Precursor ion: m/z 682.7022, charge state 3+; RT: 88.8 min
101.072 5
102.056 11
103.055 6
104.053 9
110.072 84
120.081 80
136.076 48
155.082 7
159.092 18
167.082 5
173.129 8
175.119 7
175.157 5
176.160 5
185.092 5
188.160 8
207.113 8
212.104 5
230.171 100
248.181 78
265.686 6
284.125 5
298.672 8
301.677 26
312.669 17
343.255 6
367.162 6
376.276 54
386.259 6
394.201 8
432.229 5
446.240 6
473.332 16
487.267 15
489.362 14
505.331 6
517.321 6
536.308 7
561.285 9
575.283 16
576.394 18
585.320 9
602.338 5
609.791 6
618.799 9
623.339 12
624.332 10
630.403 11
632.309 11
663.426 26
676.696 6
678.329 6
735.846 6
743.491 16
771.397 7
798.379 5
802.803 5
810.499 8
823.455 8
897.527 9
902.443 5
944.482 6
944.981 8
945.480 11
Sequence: [TMT6plex]-TRDWMTESFSSLK[TMT6plex] [very likely]
Theoretical neutral mass: 2045.0658 Da
Precursor error: +9.3 ppm
Share of listed intensity explained: 45%
Cleavages seen: 7 of 12
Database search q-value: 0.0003
Protein: Apolipoprotein C-III (APOC3, A0AAA9SNX5)
Assignments: 376.276 y1+, 489.362 y2+, 576.394 y3+, 663.426 y4+, 810.499 y5+, 897.527 y6+, 301.677 b3++, 575.283 b7++, 618.799 b8++, 735.846 b10++, 585.320 b3-NH3+, 771.397 b4-NH3+, 902.443 b5-NH3+, 609.791 b8-H2O++, 676.696 parent-H2O+++, 102.056 imm. E, 104.053 imm. M, 120.081 imm. F, 159.092 imm. W, 230.171 whole tag

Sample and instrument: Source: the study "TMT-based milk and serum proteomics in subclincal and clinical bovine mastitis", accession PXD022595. Source organism: Bos taurus. Sample details: material: serum. For digestion, trypsin was used. What were the spectra measured on? Q Exactive.